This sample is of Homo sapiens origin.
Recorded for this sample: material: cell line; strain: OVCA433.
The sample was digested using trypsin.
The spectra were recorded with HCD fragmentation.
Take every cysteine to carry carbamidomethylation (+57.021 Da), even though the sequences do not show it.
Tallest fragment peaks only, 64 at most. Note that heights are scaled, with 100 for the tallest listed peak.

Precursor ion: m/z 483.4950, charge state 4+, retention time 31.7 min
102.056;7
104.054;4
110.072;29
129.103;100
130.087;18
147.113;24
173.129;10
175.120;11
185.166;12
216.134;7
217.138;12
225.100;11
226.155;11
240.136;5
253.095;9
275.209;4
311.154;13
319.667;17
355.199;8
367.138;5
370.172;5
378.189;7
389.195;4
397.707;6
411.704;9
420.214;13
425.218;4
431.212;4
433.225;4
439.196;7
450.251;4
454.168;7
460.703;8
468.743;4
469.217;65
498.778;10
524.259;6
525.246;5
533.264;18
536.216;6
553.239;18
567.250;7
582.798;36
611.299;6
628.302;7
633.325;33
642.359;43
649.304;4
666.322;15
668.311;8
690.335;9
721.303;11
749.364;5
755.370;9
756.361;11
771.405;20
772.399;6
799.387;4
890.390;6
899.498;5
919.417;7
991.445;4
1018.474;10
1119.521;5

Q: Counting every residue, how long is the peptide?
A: Its length is 17 residues.

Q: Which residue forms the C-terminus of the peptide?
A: It is lysine (K).

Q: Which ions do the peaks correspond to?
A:
mz,ion
147.113,y1+
275.209,y2+
468.743,y8++
533.264,y9++
582.798,y10++
633.325,y11++
611.299,y16+++
439.196,b4+
553.239,b5+
666.322,b6+
129.103,y1-H2O+
130.087,y1-NH3+
216.134,y4-H2O++
524.259,y9-H2O++
536.216,b5-NH3+
749.364,b7-H2O+
525.246,a5+
367.138,HDN internal
454.168,SHDN internal
102.056,E immonium
110.072,H immonium

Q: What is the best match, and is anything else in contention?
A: VSHDNLTVERDESSSKK (confidence 99%)

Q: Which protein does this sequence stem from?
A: E3 ubiquitin-protein ligase Midline-1 (MID1, O15344), residues 499 to 515.

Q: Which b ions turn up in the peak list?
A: b4, b5 and b6.

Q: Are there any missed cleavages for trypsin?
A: 2 missed: after R10 and K16.

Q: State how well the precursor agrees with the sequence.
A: m/z (calc) = 483.4921; error = +6.0 ppm.